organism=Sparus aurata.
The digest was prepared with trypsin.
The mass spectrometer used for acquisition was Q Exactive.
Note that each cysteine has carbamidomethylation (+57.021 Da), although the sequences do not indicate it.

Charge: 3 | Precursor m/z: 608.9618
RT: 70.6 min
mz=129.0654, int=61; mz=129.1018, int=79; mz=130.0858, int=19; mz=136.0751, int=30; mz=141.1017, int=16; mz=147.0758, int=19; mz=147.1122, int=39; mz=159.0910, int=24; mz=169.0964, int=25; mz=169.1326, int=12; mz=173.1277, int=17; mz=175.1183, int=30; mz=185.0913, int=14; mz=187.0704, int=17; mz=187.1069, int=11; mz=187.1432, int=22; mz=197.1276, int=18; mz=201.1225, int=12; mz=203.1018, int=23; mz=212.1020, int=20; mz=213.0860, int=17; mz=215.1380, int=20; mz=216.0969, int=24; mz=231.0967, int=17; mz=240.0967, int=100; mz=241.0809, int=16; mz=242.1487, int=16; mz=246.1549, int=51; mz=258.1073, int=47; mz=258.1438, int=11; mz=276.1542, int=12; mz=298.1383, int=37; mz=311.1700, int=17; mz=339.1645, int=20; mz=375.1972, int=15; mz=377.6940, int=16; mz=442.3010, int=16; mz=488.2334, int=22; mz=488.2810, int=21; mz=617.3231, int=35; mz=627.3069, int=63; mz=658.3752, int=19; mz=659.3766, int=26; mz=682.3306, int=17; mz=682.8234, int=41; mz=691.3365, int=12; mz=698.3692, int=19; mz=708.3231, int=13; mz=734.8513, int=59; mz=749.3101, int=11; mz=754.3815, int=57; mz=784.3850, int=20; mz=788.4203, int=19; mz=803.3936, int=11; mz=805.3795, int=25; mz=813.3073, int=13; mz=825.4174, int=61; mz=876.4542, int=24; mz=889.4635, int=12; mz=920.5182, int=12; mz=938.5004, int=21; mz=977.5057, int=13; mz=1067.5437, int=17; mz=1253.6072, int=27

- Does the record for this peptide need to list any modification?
  No, there is none to report.

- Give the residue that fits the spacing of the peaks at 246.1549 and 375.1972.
  Here the gap is 129.0423, a match for glutamate (E) with its residue mass of 129.0426.

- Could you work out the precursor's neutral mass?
  Taking the proton mass 1.00728 off the m/z and then multiplying by 3 gives 1823.864 Da.

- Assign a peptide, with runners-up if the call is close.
  1. EQVSQGEELAHEIEAR: 99%

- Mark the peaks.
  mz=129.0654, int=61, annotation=?; mz=129.1018, int=79, annotation=?; mz=130.0858, int=19, annotation=?; mz=136.0751, int=30, annotation=?; mz=141.1017, int=16, annotation=?; mz=147.0758, int=19, annotation=?; mz=147.1122, int=39, annotation=?; mz=159.0910, int=24, annotation=?; mz=169.0964, int=25, annotation=internal VS-H2O; mz=169.1326, int=12, annotation=?; mz=173.1277, int=17, annotation=?; mz=175.1183, int=30, annotation=y1; mz=185.0913, int=14, annotation=?; mz=187.0704, int=17, annotation=internal GE; mz=187.1069, int=11, annotation=internal VS; mz=187.1432, int=22, annotation=?; mz=197.1276, int=18, annotation=?; mz=201.1225, int=12, annotation=?; mz=203.1018, int=23, annotation=?; mz=212.1020, int=20, annotation=?; mz=213.0860, int=17, annotation=?; mz=215.1380, int=20, annotation=?; mz=216.0969, int=24, annotation=internal SQ; mz=231.0967, int=17, annotation=?; mz=240.0967, int=100, annotation=b2-H2O; mz=241.0809, int=16, annotation=b2-NH3; mz=242.1487, int=16, annotation=?; mz=246.1549, int=51, annotation=y2; mz=258.1073, int=47, annotation=b2; mz=258.1438, int=11, annotation=?; mz=276.1542, int=12, annotation=?; mz=298.1383, int=37, annotation=?; mz=311.1700, int=17, annotation=?; mz=339.1645, int=20, annotation=b3-H2O; mz=375.1972, int=15, annotation=y3; mz=377.6940, int=16, annotation=y6^2; mz=442.3010, int=16, annotation=?; mz=488.2334, int=22, annotation=?; mz=488.2810, int=21, annotation=y4; mz=617.3231, int=35, annotation=y5; mz=627.3069, int=63, annotation=y11^2; mz=658.3752, int=19, annotation=?; mz=659.3766, int=26, annotation=?; mz=682.3306, int=17, annotation=y12-H2O^2; mz=682.8234, int=41, annotation=y12-NH3^2; mz=691.3365, int=12, annotation=y12^2; mz=698.3692, int=19, annotation=?; mz=708.3231, int=13, annotation=?; mz=734.8513, int=59, annotation=y13^2; mz=749.3101, int=11, annotation=?; mz=754.3815, int=57, annotation=y6; mz=784.3850, int=20, annotation=y14^2; mz=788.4203, int=19, annotation=?; mz=803.3936, int=11, annotation=?; mz=805.3795, int=25, annotation=?; mz=813.3073, int=13, annotation=?; mz=825.4174, int=61, annotation=y7; mz=876.4542, int=24, annotation=?; mz=889.4635, int=12, annotation=?; mz=920.5182, int=12, annotation=?; mz=938.5004, int=21, annotation=y8; mz=977.5057, int=13, annotation=?; mz=1067.5437, int=17, annotation=y9; mz=1253.6072, int=27, annotation=y11